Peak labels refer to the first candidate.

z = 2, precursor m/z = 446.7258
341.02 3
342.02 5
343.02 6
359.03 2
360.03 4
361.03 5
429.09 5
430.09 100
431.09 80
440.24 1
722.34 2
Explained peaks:
y6 722.34
Candidate sequences:
#1 VAM(ox)EIADK, 60%

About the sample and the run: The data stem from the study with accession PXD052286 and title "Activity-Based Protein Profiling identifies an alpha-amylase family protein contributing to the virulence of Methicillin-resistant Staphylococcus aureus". The sample originates from Staphylococcus aureus. Recorded for this sample: strain: USA300 JE2; material: cells; medium: tryptic soy agar with 100 mM MgCl2; time: 24 h growth; extract: streptavidin enrichment of probe-labelled proteins. Digestion protease: trypsin. Measured on LTQ Orbitrap (CID).